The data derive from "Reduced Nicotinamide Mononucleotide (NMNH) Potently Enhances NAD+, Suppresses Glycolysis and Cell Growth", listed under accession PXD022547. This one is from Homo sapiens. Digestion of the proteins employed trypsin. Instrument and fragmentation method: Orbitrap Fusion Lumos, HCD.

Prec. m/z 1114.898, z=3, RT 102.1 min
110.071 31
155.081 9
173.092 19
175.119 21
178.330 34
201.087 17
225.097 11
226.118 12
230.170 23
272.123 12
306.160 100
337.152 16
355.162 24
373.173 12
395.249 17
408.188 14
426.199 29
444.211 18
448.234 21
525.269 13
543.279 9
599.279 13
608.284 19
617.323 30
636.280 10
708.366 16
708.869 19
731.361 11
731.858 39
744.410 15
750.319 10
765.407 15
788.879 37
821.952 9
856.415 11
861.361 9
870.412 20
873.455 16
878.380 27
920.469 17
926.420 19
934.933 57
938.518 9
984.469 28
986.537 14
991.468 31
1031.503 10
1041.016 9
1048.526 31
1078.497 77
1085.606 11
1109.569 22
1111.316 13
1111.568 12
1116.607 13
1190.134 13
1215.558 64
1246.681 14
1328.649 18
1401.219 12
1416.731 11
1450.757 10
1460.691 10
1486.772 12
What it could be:
* EAATAVEQEK[TMT6plex]EILLEMIHSIQNSQDMR - 99%
Intensity explained: 50%
Cleavages seen: 15 of 26
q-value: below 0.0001
Order taken from the database: E1-A2, E7-E11, I12-M16, S23-D25
Peak assignments:
imm. H 110.071
a2 173.092
y1 175.119
b2 201.087
int. HS 225.097
whole tag 230.170
b3 272.123
y2 306.160
b4-H2O 355.162
b4 373.173
b5-H2O 426.199
b5 444.211
b6-H2O 525.269
b6 543.279
y10-H2O^2 599.279
y10^2 608.284
y5 636.280
b11^2 708.366
b11^2 13C 708.869
int. EQEK[TMT6plex] 744.410
y6 750.319
y7-NH3 861.361
y7 878.380
y8 991.468
y9 1078.497
y10 1215.558
y11 1328.649